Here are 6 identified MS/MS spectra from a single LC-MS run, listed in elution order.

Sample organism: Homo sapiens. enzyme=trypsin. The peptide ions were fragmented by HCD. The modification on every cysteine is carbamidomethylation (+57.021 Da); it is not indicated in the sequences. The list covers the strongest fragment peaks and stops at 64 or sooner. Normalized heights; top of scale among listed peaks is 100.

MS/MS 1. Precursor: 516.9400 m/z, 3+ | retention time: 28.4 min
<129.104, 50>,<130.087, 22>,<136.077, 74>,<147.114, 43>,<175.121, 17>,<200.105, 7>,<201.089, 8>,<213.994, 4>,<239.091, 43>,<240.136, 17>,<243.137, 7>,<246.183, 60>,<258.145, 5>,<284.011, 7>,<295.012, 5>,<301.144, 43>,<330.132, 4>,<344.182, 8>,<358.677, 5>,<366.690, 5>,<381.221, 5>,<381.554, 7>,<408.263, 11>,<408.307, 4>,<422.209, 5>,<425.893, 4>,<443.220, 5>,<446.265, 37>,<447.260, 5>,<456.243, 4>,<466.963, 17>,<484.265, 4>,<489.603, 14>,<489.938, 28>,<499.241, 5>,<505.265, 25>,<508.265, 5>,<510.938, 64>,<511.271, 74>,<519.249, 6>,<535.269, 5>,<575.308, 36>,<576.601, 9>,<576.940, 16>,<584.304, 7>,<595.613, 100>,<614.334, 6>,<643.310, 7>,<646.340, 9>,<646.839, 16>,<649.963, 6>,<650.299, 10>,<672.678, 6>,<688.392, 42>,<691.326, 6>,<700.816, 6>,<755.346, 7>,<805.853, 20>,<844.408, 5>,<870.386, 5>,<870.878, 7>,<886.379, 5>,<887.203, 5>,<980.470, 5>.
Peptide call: EKM(+15.99)KEAQLEAEVK (0.99)
Peak identities:
<129.104, 50> <y(1)-H2O>,<130.087, 22> <y(1)-NH3>,<136.077, 74> <unassigned>,<147.114, 43> <y(1)>,<175.121, 17> <unassigned>,<200.105, 7> <unassigned>,<201.089, 8> <unassigned>,<213.994, 4> <unassigned>,<239.091, 43> <unassigned>,<240.136, 17> <b(2)-H2O>,<243.137, 7> <unassigned>,<246.183, 60> <y(2)>,<258.145, 5> <b(2)>,<284.011, 7> <unassigned>,<295.012, 5> <unassigned>,<301.144, 43> <unassigned>,<330.132, 4> <internal-EAE>,<344.182, 8> <unassigned>,<358.677, 5> <unassigned>,<366.690, 5> <unassigned>,<381.221, 5> <unassigned>,<381.554, 7> <unassigned>,<408.263, 11> <unassigned>,<408.307, 4> <unassigned>,<422.209, 5> <b(7)-H2O++>,<425.893, 4> <unassigned>,<443.220, 5> <internal-LEAE>,<446.265, 37> <y(4)>,<447.260, 5> <unassigned>,<456.243, 4> <unassigned>,<466.963, 17> <unassigned>,<484.265, 4> <unassigned>,<489.603, 14> <unassigned>,<489.938, 28> <unassigned>,<499.241, 5> <unassigned>,<505.265, 25> <unassigned>,<508.265, 5> <unassigned>,<510.938, 64> <p-H2O+++>,<511.271, 74> <p-NH3+++>,<519.249, 6> <unassigned>,<535.269, 5> <unassigned>,<575.308, 36> <y(5)>,<576.601, 9> <unassigned>,<576.940, 16> <unassigned>,<584.304, 7> <unassigned>,<595.613, 100> <unassigned>,<614.334, 6> <y(11)-CH4SO++>,<643.310, 7> <b(11)-H2O++>,<646.340, 9> <y(11)++>,<646.839, 16> <unassigned>,<649.963, 6> <unassigned>,<650.299, 10> <unassigned>,<672.678, 6> <unassigned>,<688.392, 42> <y(6)>,<691.326, 6> <unassigned>,<700.816, 6> <unassigned>,<755.346, 7> <unassigned>,<805.853, 20> <unassigned>,<844.408, 5> <unassigned>,<870.386, 5> <unassigned>,<870.878, 7> <unassigned>,<886.379, 5> <unassigned>,<887.203, 5> <unassigned>,<980.470, 5> <unassigned>.

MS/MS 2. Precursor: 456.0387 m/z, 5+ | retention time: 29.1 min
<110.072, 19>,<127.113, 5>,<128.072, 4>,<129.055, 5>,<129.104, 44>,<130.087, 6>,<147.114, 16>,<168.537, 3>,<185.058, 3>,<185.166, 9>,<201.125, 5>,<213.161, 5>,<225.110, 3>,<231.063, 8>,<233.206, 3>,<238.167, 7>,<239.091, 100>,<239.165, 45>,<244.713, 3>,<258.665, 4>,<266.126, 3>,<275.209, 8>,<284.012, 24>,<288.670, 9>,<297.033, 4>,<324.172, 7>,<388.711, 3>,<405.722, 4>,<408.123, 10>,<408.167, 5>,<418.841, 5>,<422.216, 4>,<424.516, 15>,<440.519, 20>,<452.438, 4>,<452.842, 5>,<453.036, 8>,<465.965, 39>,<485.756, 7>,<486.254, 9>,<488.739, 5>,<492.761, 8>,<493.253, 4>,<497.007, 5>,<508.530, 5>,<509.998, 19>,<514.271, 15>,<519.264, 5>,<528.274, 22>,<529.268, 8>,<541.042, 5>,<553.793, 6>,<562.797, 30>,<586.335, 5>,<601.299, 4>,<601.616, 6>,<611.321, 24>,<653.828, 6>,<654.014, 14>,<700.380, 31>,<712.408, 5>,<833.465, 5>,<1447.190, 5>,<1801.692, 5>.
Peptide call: N(+0.98)DLKRPMQAPPGHDQDSLKK (0.90)
Peak identities:
<110.072, 19> <immonium H>,<127.113, 5> <unassigned>,<128.072, 4> <unassigned>,<129.055, 5> <unassigned>,<129.104, 44> <y(1)-H2O>,<130.087, 6> <y(1)-NH3>,<147.114, 16> <y(1)>,<168.537, 3> <unassigned>,<185.058, 3> <unassigned>,<185.166, 9> <unassigned>,<201.125, 5> <unassigned>,<213.161, 5> <unassigned>,<225.110, 3> <unassigned>,<231.063, 8> <b(2)>,<233.206, 3> <unassigned>,<238.167, 7> <y(4)++>,<239.091, 100> <unassigned>,<239.165, 45> <unassigned>,<244.713, 3> <unassigned>,<258.665, 4> <unassigned>,<266.126, 3> <unassigned>,<275.209, 8> <y(2)>,<284.012, 24> <unassigned>,<288.670, 9> <unassigned>,<297.033, 4> <unassigned>,<324.172, 7> <y(8)+++>,<388.711, 3> <unassigned>,<405.722, 4> <unassigned>,<408.123, 10> <unassigned>,<408.167, 5> <unassigned>,<418.841, 5> <unassigned>,<422.216, 4> <unassigned>,<424.516, 15> <unassigned>,<440.519, 20> <unassigned>,<452.438, 4> <p-H2O^5>,<452.842, 5> <unassigned>,<453.036, 8> <unassigned>,<465.965, 39> <unassigned>,<485.756, 7> <y(8)++>,<486.254, 9> <unassigned>,<488.739, 5> <unassigned>,<492.761, 8> <b(8)++>,<493.253, 4> <unassigned>,<497.007, 5> <unassigned>,<508.530, 5> <unassigned>,<509.998, 19> <unassigned>,<514.271, 15> <y(9)++>,<519.264, 5> <b(9)-H2O++>,<528.274, 22> <b(9)++>,<529.268, 8> <unassigned>,<541.042, 5> <unassigned>,<553.793, 6> <y(10)-H2O++>,<562.797, 30> <y(10)++>,<586.335, 5> <unassigned>,<601.299, 4> <unassigned>,<601.616, 6> <unassigned>,<611.321, 24> <y(11)++>,<653.828, 6> <unassigned>,<654.014, 14> <unassigned>,<700.380, 31> <unassigned>,<712.408, 5> <unassigned>,<833.465, 5> <unassigned>,<1447.190, 5> <unassigned>,<1801.692, 5> <unassigned>.

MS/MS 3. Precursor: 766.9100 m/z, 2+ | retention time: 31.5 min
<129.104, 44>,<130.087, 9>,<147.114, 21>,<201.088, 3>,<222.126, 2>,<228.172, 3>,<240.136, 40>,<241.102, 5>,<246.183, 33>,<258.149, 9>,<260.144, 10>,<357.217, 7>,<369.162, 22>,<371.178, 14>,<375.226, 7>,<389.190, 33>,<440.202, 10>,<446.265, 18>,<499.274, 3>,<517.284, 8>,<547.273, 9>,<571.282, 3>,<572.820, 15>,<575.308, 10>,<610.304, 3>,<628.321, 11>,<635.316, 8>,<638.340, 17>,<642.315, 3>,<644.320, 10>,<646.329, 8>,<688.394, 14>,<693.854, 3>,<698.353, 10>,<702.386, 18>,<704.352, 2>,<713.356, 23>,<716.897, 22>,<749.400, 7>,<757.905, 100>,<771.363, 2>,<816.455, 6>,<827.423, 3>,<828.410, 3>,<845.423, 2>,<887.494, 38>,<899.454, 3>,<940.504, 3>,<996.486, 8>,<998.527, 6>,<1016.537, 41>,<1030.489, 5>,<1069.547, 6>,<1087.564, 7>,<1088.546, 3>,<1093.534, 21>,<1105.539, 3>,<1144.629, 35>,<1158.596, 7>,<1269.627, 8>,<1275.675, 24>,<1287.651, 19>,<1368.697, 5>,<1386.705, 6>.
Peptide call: EKMKEAQLEAEVK (0.99)
Peak identities:
<129.104, 44> <y(1)-H2O>,<130.087, 9> <y(1)-NH3>,<147.114, 21> <y(1)>,<201.088, 3> <internal-EA>,<222.126, 2> <unassigned>,<228.172, 3> <y(2)-H2O>,<240.136, 40> <b(2)-H2O>,<241.102, 5> <unassigned>,<246.183, 33> <y(2)>,<258.149, 9> <b(2)>,<260.144, 10> <internal-KM>,<357.217, 7> <y(3)-H2O>,<369.162, 22> <unassigned>,<371.178, 14> <b(3)-H2O>,<375.226, 7> <y(3)>,<389.190, 33> <b(3)>,<440.202, 10> <unassigned>,<446.265, 18> <y(4)>,<499.274, 3> <b(4)-H2O>,<517.284, 8> <b(4)>,<547.273, 9> <unassigned>,<571.282, 3> <b(10)-NH3++>,<572.820, 15> <y(10)++>,<575.308, 10> <y(5)>,<610.304, 3> <unassigned>,<628.321, 11> <b(5)-H2O>,<635.316, 8> <b(11)-H2O++>,<638.340, 17> <y(11)++>,<642.315, 3> <unassigned>,<644.320, 10> <b(11)++>,<646.329, 8> <b(5)>,<688.394, 14> <y(6)>,<693.854, 3> <b(12)++>,<698.353, 10> <unassigned>,<702.386, 18> <y(12)++>,<704.352, 2> <unassigned>,<713.356, 23> <unassigned>,<716.897, 22> <unassigned>,<749.400, 7> <unassigned>,<757.905, 100> <p-H2O++>,<771.363, 2> <unassigned>,<816.455, 6> <y(7)>,<827.423, 3> <b(7)-H2O>,<828.410, 3> <b(7)-NH3>,<845.423, 2> <b(7)>,<887.494, 38> <y(8)>,<899.454, 3> <unassigned>,<940.504, 3> <b(8)-H2O>,<996.486, 8> <unassigned>,<998.527, 6> <y(9)-H2O>,<1016.537, 41> <y(9)>,<1030.489, 5> <unassigned>,<1069.547, 6> <b(9)-H2O>,<1087.564, 7> <b(9)>,<1088.546, 3> <unassigned>,<1093.534, 21> <unassigned>,<1105.539, 3> <unassigned>,<1144.629, 35> <y(10)>,<1158.596, 7> <b(10)>,<1269.627, 8> <b(11)-H2O>,<1275.675, 24> <y(11)>,<1287.651, 19> <b(11)>,<1368.697, 5> <b(12)-H2O>,<1386.705, 6> <b(12)>.

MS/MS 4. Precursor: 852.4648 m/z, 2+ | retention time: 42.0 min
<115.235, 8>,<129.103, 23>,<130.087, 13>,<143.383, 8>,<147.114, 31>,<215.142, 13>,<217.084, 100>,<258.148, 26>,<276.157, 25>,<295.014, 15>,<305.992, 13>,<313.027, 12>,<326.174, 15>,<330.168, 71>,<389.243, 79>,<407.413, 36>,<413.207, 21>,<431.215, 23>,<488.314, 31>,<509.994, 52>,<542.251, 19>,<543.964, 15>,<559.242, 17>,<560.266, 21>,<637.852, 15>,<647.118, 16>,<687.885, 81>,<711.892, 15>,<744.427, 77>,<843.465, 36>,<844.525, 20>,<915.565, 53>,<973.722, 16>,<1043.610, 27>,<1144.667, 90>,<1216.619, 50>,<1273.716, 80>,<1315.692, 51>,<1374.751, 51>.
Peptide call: SELTETQAEKVVLEK (0.99)
Peak identities:
<115.235, 8> <unassigned>,<129.103, 23> <y(1)-H2O>,<130.087, 13> <y(1)-NH3>,<143.383, 8> <unassigned>,<147.114, 31> <y(1)>,<215.142, 13> <internal-LT>,<217.084, 100> <b(2)>,<258.148, 26> <y(2)-H2O>,<276.157, 25> <y(2)>,<295.014, 15> <unassigned>,<305.992, 13> <unassigned>,<313.027, 12> <unassigned>,<326.174, 15> <unassigned>,<330.168, 71> <b(3)>,<389.243, 79> <y(3)>,<407.413, 36> <unassigned>,<413.207, 21> <b(4)-H2O>,<431.215, 23> <b(4)>,<488.314, 31> <y(4)>,<509.994, 52> <unassigned>,<542.251, 19> <b(5)-H2O>,<543.964, 15> <unassigned>,<559.242, 17> <unassigned>,<560.266, 21> <b(5)>,<637.852, 15> <unassigned>,<647.118, 16> <unassigned>,<687.885, 81> <y(12)++>,<711.892, 15> <unassigned>,<744.427, 77> <y(13)++>,<843.465, 36> <p-H2O++>,<844.525, 20> <y(7)>,<915.565, 53> <y(8)>,<973.722, 16> <unassigned>,<1043.610, 27> <y(9)>,<1144.667, 90> <y(10)>,<1216.619, 50> <b(11)>,<1273.716, 80> <y(11)>,<1315.692, 51> <b(12)>,<1374.751, 51> <y(12)>.

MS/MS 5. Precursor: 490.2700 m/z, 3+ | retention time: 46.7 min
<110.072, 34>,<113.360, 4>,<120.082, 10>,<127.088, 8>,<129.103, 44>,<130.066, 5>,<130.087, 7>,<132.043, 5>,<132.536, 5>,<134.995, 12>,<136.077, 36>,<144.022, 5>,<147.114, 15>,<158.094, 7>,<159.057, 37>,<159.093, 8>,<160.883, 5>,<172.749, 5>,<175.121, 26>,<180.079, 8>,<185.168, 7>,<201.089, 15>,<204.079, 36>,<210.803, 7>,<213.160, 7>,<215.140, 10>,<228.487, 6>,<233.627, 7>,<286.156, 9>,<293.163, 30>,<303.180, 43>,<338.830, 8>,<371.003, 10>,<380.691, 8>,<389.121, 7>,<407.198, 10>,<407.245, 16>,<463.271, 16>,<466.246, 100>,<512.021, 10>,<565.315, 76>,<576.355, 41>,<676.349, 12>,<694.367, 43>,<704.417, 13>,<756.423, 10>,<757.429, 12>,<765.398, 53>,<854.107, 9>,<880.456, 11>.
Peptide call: (+42.01)-HIAVLQAEVYGAR (0.99)
Peak identities:
<110.072, 34> <immonium H>,<113.360, 4> <unassigned>,<120.082, 10> <unassigned>,<127.088, 8> <unassigned>,<129.103, 44> <unassigned>,<130.066, 5> <unassigned>,<130.087, 7> <unassigned>,<132.043, 5> <unassigned>,<132.536, 5> <unassigned>,<134.995, 12> <unassigned>,<136.077, 36> <immonium Y>,<144.022, 5> <unassigned>,<147.114, 15> <unassigned>,<158.094, 7> <y(1)-NH3>,<159.057, 37> <unassigned>,<159.093, 8> <unassigned>,<160.883, 5> <unassigned>,<172.749, 5> <unassigned>,<175.121, 26> <y(1)>,<180.079, 8> <b(1)>,<185.168, 7> <internal-VL-CO>,<201.089, 15> <internal-AE>,<204.079, 36> <unassigned>,<210.803, 7> <unassigned>,<213.160, 7> <internal-VL>,<215.140, 10> <unassigned>,<228.487, 6> <unassigned>,<233.627, 7> <y(4)++>,<286.156, 9> <y(3)-NH3>,<293.163, 30> <b(2)>,<303.180, 43> <y(3)>,<338.830, 8> <unassigned>,<371.003, 10> <unassigned>,<380.691, 8> <unassigned>,<389.121, 7> <unassigned>,<407.198, 10> <unassigned>,<407.245, 16> <unassigned>,<463.271, 16> <b(4)>,<466.246, 100> <y(4)>,<512.021, 10> <unassigned>,<565.315, 76> <y(5)>,<576.355, 41> <b(5)>,<676.349, 12> <y(6)-H2O>,<694.367, 43> <y(6)>,<704.417, 13> <b(6)>,<756.423, 10> <unassigned>,<757.429, 12> <unassigned>,<765.398, 53> <y(7)>,<854.107, 9> <unassigned>,<880.456, 11> <unassigned>.

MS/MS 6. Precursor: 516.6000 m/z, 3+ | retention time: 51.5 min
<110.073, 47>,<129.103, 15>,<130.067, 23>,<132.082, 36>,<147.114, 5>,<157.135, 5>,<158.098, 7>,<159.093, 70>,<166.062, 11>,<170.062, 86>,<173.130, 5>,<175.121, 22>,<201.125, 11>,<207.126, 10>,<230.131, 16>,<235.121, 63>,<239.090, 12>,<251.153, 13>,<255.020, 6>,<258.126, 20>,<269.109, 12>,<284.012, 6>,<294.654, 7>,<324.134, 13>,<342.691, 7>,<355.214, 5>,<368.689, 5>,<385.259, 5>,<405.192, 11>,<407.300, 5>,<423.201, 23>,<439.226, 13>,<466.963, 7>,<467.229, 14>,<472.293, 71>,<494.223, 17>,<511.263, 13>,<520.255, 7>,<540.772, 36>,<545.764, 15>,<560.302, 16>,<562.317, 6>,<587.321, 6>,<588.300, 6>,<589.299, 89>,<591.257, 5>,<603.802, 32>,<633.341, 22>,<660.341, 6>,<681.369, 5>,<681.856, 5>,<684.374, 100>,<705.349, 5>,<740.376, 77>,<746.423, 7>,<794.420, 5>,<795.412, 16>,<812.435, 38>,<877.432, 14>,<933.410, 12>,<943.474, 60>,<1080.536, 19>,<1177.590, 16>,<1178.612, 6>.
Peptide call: WAIPHMQPDSPLR (0.99)
Peak identities:
<110.073, 47> <immonium H>,<129.103, 15> <unassigned>,<130.067, 23> <unassigned>,<132.082, 36> <unassigned>,<147.114, 5> <unassigned>,<157.135, 5> <unassigned>,<158.098, 7> <unassigned>,<159.093, 70> <immonium W>,<166.062, 11> <unassigned>,<170.062, 86> <unassigned>,<173.130, 5> <unassigned>,<175.121, 22> <y(1)>,<201.125, 11> <unassigned>,<207.126, 10> <internal-PH-CO>,<230.131, 16> <a(2)>,<235.121, 63> <internal-PH>,<239.090, 12> <unassigned>,<251.153, 13> <unassigned>,<255.020, 6> <unassigned>,<258.126, 20> <b(2)>,<269.109, 12> <internal-HM>,<284.012, 6> <unassigned>,<294.654, 7> <unassigned>,<324.134, 13> <unassigned>,<342.691, 7> <y(6)++>,<355.214, 5> <unassigned>,<368.689, 5> <b(6)++>,<385.259, 5> <y(3)>,<405.192, 11> <unassigned>,<407.300, 5> <unassigned>,<423.201, 23> <unassigned>,<439.226, 13> <unassigned>,<466.963, 7> <unassigned>,<467.229, 14> <unassigned>,<472.293, 71> <y(4)>,<494.223, 17> <internal-PHMQ>,<511.263, 13> <unassigned>,<520.255, 7> <unassigned>,<540.772, 36> <y(9)++>,<545.764, 15> <unassigned>,<560.302, 16> <unassigned>,<562.317, 6> <unassigned>,<587.321, 6> <y(5)>,<588.300, 6> <unassigned>,<589.299, 89> <y(10)++>,<591.257, 5> <unassigned>,<603.802, 32> <unassigned>,<633.341, 22> <unassigned>,<660.341, 6> <unassigned>,<681.369, 5> <unassigned>,<681.856, 5> <unassigned>,<684.374, 100> <y(6)>,<705.349, 5> <unassigned>,<740.376, 77> <unassigned>,<746.423, 7> <unassigned>,<794.420, 5> <y(7)-H2O>,<795.412, 16> <y(7)-NH3>,<812.435, 38> <y(7)>,<877.432, 14> <unassigned>,<933.410, 12> <unassigned>,<943.474, 60> <y(8)>,<1080.536, 19> <y(9)>,<1177.590, 16> <y(10)>,<1178.612, 6> <unassigned>.